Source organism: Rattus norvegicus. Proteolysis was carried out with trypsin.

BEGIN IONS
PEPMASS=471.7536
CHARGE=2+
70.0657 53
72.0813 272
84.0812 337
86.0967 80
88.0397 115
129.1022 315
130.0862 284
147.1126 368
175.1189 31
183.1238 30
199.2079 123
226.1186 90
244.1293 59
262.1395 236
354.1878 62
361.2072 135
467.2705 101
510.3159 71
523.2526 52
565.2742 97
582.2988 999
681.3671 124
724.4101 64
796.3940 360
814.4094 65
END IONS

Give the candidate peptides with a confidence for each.
[Delta:H(2)C(2)]-RGNLDVDK (confidence 85%)

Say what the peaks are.
immonium V (72.08), immonium K-NH3 (84.08), immonium L/I (86.10), immonium D (88.04), y1-H2O (129.10), y1-NH3 (130.09), y1 (147.11), b1 (183.12), y2-H2O (244.13), y2 (262.14), b3 (354.19), y3 (361.21), b4 (467.27), b5-NH3 (565.27), b5 (582.30), b6 (681.37), b7 (796.39)

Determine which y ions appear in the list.
y1, y2 and y3.

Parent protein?
Lipocalin/cytosolic fatty-acid binding domain-containing protein (Mup5, A0A8I6AJN1), residues 54 to 61; number of other genes with the same peptide: 13.